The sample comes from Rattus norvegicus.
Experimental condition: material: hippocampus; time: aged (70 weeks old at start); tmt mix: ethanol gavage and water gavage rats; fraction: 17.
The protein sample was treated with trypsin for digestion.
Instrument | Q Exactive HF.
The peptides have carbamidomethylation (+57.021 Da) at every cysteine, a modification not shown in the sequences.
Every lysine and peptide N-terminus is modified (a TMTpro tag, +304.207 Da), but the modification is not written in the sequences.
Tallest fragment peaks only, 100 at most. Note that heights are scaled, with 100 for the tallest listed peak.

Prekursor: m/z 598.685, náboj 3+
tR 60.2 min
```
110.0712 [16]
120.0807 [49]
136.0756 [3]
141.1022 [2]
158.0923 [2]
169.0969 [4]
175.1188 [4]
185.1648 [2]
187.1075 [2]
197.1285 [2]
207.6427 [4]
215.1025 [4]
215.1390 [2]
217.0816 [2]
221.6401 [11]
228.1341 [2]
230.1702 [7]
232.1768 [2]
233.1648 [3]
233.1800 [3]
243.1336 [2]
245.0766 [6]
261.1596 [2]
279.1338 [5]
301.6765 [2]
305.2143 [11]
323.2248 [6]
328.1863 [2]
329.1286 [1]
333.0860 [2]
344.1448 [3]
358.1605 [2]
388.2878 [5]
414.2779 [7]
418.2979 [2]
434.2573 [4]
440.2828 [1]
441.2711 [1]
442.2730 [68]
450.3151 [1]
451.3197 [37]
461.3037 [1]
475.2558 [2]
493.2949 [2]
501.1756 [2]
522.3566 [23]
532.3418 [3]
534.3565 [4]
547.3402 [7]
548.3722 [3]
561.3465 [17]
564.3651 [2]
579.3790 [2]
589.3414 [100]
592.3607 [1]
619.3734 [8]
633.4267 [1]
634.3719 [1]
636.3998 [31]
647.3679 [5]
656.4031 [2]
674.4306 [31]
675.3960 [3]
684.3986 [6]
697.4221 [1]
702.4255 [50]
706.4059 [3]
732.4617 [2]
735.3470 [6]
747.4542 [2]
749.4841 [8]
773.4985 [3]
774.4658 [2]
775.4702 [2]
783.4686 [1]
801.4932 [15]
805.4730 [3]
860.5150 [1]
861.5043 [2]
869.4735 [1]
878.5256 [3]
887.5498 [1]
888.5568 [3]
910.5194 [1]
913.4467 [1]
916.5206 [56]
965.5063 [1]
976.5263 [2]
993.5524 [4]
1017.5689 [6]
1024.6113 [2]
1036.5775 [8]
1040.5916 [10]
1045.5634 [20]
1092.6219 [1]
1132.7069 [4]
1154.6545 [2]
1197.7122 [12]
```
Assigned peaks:
110.0712: imm H
120.0807: imm F
187.1075: int(VD-CO)
215.1025: int(VD)
215.1390: int(EL-CO)
217.0816: int(DE-CO)
221.6401: b1^2+
228.1341: int(LN)
233.1648: int(FI-CO)
243.1336: int(EL)
245.0766: int(DE)
261.1596: int(FI)
305.2143: intact tag
328.1863: int(IVD)
344.1448: int(VDE)
358.1605: int(DEL)
414.2779: a1
442.2730: b1
451.3197: y1
475.2558: int(FIVD)
522.3566: y2
561.3465: a2
589.3414: b2
619.3734: y3-NH3
636.3998: y3
674.4306: a3
702.4255: b3
732.4617: y4-NH3
749.4841: y4
773.4985: a4
801.4932: b4
860.5150: y5-H2O
861.5043: y5-NH3
878.5256: y5
916.5206: b5
976.5263: y6-NH3
993.5524: y6
1017.5689: a6
1045.5634: b6
1092.6219: y7
Top candidate: HFIVDELNAK
Posterior probability: 0.99
Modifications: only the fixed ones | Calculated monoisotopic mass: 1793.0333 Da | Bond coverage: 9 of 9 | Species: Rattus norvegicus